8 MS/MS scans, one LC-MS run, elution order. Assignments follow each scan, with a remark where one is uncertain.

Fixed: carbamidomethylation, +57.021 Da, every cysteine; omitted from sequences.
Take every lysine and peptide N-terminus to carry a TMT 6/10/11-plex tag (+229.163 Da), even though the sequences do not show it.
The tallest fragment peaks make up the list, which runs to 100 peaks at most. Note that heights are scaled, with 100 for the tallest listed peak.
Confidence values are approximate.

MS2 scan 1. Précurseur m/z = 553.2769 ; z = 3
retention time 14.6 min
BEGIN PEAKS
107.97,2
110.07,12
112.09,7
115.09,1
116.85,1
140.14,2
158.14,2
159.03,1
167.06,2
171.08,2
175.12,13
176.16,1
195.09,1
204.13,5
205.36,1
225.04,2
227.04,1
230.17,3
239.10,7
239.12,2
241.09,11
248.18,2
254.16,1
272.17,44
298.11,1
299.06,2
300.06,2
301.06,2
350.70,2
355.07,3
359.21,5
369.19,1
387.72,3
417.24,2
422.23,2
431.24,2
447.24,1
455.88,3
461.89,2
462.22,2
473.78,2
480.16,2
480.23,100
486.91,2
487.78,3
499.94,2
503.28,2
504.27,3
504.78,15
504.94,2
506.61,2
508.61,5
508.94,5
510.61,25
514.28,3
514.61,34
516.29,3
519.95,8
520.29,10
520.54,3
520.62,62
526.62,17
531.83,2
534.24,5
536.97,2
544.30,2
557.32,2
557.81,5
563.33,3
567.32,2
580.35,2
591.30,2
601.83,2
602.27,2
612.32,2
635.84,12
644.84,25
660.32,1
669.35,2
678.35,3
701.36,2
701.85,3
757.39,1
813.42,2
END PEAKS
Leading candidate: RGHHGSLGTSS[+79.9663]PR
Probability correct: 95%
Interpreted peaks:
precursor-H3PO4+++ 520.62
y2+ 272.17
b11-H3PO4++ 644.84
y1+ 175.12
immonium H 110.07
immonium R-NH3 112.09
b4++ 359.21
b9-H2O++ 557.81
b8++ 516.29
b5++ 387.72
b7++ 487.78
intact tag 230.17
b6-H2O++ 422.23
b3+ 580.35
b6++ 431.24
b4-NH3++ 350.70
y2-H2O+ 254.16

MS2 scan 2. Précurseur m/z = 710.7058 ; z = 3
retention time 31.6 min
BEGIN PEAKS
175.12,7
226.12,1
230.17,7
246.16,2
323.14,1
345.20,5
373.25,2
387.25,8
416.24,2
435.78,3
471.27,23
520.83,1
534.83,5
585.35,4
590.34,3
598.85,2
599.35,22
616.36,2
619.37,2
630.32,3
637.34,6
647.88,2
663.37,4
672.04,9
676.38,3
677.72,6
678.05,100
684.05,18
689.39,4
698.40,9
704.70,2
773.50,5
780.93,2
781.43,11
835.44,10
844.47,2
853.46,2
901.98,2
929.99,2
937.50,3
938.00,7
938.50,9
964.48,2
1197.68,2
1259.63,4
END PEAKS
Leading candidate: DAKPPTEPTPS[+79.9663]PQAR
Probability correct: 95%
Other candidates: DAKPPTEPT[+79.9663]PSPQAR 5%
Same sequence; the site is what is uncertain.
Interpreted peaks (best match):
precursor-H3PO4+++ 678.05
y4+ 471.27
b7++ 599.35
b11-H3PO4++ 781.43
y8-H3PO4+ 835.44
b9++ 698.40
b3++ 387.25
y1+ 175.12
intact tag 230.17
y6-H3PO4+ 637.34
b3+ 773.50
b6++ 534.83
b1+ 345.20
y12-H3PO4+ 1259.63
b9-H2O++ 689.39
y12-H3PO4++ 630.32
b4++ 435.78
b7-H2O++ 590.34
y2+ 246.16
y14-H3PO4++ 844.47
b7+ 1197.68
precursor-H2O+++ 704.70
b8++ 647.88
b2+ 416.24
y9-H3PO4+ 964.48
internal-PQ 226.12

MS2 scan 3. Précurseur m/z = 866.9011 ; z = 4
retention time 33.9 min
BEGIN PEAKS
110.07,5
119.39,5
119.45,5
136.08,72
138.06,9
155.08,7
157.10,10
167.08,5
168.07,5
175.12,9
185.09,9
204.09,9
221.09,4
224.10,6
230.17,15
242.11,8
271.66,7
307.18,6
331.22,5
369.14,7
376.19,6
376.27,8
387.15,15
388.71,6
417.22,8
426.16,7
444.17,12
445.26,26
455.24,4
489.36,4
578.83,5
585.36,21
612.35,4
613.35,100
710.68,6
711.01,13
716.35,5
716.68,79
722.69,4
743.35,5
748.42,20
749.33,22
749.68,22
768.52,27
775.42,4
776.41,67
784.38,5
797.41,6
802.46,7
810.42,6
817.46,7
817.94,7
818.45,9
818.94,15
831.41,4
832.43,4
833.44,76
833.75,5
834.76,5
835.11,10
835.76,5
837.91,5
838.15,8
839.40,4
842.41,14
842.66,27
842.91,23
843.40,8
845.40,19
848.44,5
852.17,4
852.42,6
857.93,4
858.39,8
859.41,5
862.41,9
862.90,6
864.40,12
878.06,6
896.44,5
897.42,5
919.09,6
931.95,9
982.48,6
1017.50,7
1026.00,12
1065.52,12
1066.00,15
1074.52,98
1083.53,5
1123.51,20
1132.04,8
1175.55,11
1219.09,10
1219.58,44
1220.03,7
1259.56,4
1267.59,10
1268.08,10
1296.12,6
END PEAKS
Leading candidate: TGGPAYGPSSDPSTAS[+79.9663]ETESEKREESNR
Probability correct: 75%
Other candidates: TGGPAYGPSSDPSTASETES[+79.9663]EKREESNR 15%; TGGPAYGPSSDPSTASET[+79.9663]ESEKREESNR 10%
Same sequence; the site is what is uncertain.
Interpreted peaks (best match):
b5+ 613.35
y17-H3PO4++ 1074.52
b7+ 833.44
immonium Y 136.08
b6+ 776.41
b11+ 1219.58
precursor-H3PO4++++ isotope 842.66
b3+ 445.26
precursor-H3PO4++++ 2nd isotope 842.91
a5+ 585.36
y17++ 1123.51
a6+ 748.42
internal-PSSD 387.15
intact tag 230.17
precursor-H3PO4++++ 842.41
y16-H3PO4++ 1026.00
y19-H3PO4++ 1175.55
y21-H3PO4++ 1267.59
internal-PS-CO 157.10
y1+ 175.12
y14-H3PO4++ 931.95
internal-PS 185.09
y18-H3PO4++ 1132.04
internal-GPS 242.11
internal-GP 155.08
y15-H3PO4++ 982.48
y11++ 797.41
y21+++ 878.06
internal-GPS-H2O 224.10
y3+ 376.19
y13-H3PO4++ 896.44
internal-PS-H2O 167.08
b1+ 331.22
y9+++ 455.24
internal-YG 221.09

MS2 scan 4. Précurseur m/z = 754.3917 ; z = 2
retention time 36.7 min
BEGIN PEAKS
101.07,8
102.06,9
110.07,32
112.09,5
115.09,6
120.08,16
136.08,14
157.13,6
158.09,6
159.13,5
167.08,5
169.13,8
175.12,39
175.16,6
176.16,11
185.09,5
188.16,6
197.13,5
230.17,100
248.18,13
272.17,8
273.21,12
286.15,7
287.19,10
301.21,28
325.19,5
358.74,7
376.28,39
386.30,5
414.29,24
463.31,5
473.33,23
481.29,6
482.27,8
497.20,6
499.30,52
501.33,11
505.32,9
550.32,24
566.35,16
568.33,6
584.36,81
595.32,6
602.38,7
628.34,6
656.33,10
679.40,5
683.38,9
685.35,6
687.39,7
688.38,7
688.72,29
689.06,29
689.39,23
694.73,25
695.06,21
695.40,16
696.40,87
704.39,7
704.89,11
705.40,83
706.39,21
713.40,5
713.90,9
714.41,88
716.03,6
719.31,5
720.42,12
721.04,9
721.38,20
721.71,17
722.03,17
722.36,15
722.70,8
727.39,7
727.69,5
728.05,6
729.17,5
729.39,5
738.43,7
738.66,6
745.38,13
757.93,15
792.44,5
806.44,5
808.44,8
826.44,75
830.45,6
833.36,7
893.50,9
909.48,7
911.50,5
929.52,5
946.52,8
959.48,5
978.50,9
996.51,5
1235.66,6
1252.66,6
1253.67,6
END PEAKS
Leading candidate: ALST[+79.9663]PTEPVQR
Probability correct: 99%
Interpreted peaks:
intact tag 230.17
precursor-H3PO4++ 705.40
b4-H3PO4+ 584.36
y7+ 826.44
y4+ 499.30
y1+ 175.12
b1+ 301.21
b2+ 414.29
a3+ 473.33
precursor-H2O++ 745.38
a1+ 273.21
b3+ 501.33
immonium E 102.06
immonium Q 101.07
y4-NH3+ 482.27
y7-H2O+ 808.44
y8-H3PO4+ 909.48
y2-NH3+ 286.15
y1-NH3+ 158.09
y5+ 628.34
immonium R-NH3 112.09
internal-PVQ 325.19
y6+ 729.39
y9-H3PO4+ 996.51
b7-H3PO4+ 911.50

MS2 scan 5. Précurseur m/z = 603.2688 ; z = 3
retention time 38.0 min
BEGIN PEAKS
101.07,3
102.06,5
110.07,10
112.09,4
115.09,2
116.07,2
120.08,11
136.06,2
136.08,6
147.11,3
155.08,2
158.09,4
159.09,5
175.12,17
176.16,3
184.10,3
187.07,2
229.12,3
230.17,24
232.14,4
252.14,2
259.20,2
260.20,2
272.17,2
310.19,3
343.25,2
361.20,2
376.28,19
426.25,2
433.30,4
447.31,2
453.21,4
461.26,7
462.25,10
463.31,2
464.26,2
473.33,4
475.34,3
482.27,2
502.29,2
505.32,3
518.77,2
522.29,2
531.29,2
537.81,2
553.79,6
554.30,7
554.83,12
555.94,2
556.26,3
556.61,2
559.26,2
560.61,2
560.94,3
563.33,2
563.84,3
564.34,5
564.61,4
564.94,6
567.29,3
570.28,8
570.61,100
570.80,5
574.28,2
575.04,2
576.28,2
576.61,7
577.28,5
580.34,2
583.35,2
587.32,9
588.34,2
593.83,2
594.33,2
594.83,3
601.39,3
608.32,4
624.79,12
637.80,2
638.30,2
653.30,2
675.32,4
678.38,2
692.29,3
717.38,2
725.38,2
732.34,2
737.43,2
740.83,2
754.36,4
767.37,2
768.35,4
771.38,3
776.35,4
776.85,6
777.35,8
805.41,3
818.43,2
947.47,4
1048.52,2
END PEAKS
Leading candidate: GSSFQS[+79.9663]GRDDTWR
Probability correct: 99%
Interpreted peaks:
precursor-H3PO4+++ 570.61
intact tag 230.17
y1+ 175.12
b10-H3PO4++ 624.79
immonium F 120.08
y3+ 462.25
b3+ 461.26
immonium W 159.09
y4+ 577.28
y1-NH3+ 158.09
b11-H3PO4++ 675.32
y7++ 453.21
b4+ 608.32
b12-H3PO4++ 768.35
immonium R-NH3 112.09
immonium Q 101.07
y5+ 692.29
b9-H3PO4++ 567.29
b6-H3PO4+ 805.41
y4-H2O+ 559.26
a1+ 259.20
y2+ 361.20

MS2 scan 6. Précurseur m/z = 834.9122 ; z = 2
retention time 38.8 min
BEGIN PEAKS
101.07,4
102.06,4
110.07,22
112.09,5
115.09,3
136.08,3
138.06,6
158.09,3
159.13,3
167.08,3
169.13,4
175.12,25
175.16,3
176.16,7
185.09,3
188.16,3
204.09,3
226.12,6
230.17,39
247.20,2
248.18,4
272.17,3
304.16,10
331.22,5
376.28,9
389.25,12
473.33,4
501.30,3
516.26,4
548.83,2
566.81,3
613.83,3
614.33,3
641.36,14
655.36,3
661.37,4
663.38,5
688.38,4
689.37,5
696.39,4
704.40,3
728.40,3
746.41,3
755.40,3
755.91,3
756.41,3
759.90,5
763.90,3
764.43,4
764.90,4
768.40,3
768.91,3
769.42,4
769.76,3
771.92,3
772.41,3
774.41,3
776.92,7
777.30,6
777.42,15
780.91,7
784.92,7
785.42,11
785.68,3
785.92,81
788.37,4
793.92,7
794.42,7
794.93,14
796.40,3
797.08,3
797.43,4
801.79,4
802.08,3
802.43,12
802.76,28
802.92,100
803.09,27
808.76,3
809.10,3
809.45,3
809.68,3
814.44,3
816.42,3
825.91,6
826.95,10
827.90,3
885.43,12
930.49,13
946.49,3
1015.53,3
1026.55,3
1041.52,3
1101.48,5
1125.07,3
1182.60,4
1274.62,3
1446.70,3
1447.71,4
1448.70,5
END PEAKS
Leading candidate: DRAS[+79.9663]PESLDLTR
Probability correct: 95%
Interpreted peaks:
precursor-H3PO4++ 785.92
intact tag 230.17
y1+ 175.12
b4-H3PO4+ 641.36
y8+ 930.49
y3+ 389.25
precursor-H2O++ 825.91
immonium R-NH3 112.09
b9-H3PO4+ 1182.60
immonium E 102.06
y7-NH3+ 816.42
y11-H3PO4++ isotope 614.33
y6+ 704.40
y1-NH3+ 158.09
b2+ 501.30
y11-H3PO4++ 613.83

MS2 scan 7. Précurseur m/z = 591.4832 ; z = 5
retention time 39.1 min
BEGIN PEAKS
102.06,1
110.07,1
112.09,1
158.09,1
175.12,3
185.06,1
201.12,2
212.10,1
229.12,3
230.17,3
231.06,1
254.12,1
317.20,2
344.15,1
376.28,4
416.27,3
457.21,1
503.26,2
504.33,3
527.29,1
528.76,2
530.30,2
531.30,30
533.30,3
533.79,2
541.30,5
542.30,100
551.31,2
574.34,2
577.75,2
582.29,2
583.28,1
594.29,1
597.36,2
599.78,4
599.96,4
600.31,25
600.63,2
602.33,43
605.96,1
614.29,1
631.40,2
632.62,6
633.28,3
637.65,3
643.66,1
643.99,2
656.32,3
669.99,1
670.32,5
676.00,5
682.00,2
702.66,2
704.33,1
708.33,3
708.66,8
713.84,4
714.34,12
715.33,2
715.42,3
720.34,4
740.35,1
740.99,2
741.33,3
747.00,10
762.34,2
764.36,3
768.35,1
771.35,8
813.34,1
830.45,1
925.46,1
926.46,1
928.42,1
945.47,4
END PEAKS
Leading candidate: SVDALDDINRPGSTESGRSS[+79.9663]PPSSGR
Probability correct: 55%
Other candidates: SVDALDDINRPGSTES[+79.9663]GRSSPPSSGR 25%; SVDALDDINRPGSTESGRS[+79.9663]SPPSSGR 15%
Same sequence; the site is what is uncertain.
Interpreted peaks (best match):
b4+ 602.33
b3+ 531.30
y6+ 600.31
y21+++ 747.00
y20+++ 708.66
y18+++ 632.62
y19+++ 670.32
b7+ 945.47
intact tag 230.17
b5+ 715.42
b2+ 416.27
y1+ 175.12
y16-H3PO4++ 764.36
internal-LD 229.12
y11++ 577.75
a4+ 574.34
internal-LD-CO 201.12
b1+ 317.20
y11-H3PO4++ 528.76
y5+ 503.26
y6-NH3+ 583.28
immonium R-NH3 112.09
internal-LDD 344.15
y16++ 813.34
internal-DD 231.06
y1-NH3+ 158.09
b6+ 830.45
immonium E 102.06

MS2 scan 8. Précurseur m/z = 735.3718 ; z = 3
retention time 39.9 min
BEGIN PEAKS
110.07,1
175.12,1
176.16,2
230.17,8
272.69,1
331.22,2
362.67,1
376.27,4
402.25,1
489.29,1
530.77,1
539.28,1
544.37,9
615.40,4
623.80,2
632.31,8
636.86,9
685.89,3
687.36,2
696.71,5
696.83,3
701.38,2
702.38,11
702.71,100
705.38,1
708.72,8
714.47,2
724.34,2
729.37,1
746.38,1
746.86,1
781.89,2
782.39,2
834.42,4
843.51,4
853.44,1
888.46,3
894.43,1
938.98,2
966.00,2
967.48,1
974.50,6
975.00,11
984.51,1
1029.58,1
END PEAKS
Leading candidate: TASFS[+79.9663]ESRADEVAPAK
Probability correct: 95%
Interpreted peaks:
precursor-H3PO4+++ 702.71
y3+ 544.37
y10++ 636.86
b10-H3PO4++ 632.31
intact tag 230.17
y4+ 615.40
b6-H3PO4+ 834.42
y6+ 843.51
y1+ 376.27
y15-H3PO4++ 888.46
b11-H3PO4++ 696.83
y11++ 701.38
y5+ 714.47
b1+ 331.22
b13-H3PO4++ isotope 782.39
b13-H3PO4++ 781.89
y3++ 272.69
b5-H3PO4+ 705.38
b8-H3PO4++ 539.28
b12-H3PO4++ 746.38
b2+ 402.25
precursor-H2O+++ 729.37
y8+ 1029.58
b3+ 489.29

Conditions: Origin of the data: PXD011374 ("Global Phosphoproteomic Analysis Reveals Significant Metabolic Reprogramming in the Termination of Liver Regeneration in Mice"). The analysed material came from Mus musculus. The sample: material: liver; extract: phosphopeptides (IMAC enrichment). The proteins underwent trypsin digestion. Data were collected with HCD fragmentation on Q Exactive Plus.